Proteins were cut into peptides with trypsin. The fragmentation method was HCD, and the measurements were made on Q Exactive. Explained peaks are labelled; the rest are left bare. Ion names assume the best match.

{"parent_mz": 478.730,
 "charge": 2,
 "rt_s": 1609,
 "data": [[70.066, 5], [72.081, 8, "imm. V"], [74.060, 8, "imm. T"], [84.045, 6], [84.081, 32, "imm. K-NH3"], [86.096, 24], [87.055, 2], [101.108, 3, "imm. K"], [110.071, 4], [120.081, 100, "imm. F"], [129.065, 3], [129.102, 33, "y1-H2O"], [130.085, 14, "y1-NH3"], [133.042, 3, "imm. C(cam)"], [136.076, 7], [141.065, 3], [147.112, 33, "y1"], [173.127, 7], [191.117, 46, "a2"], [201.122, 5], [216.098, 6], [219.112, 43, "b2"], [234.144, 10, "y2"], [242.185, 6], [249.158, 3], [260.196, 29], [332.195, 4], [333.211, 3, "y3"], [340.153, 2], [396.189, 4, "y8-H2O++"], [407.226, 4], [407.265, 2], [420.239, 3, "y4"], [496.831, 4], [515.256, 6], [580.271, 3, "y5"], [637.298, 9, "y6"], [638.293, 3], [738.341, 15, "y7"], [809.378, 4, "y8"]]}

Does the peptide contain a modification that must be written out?
Yes. Modification list: carbamidomethylation on C5.

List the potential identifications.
{"FATGC[Carbamidomethyl]SVSK": "99%"}

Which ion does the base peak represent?
The peak at m/z 120.081 belongs to imm. F, i.e. the immonium ion of phenylalanine.

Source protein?
Translation machinery-associated protein 22 (TMA22, P47089), residues 136 to 144.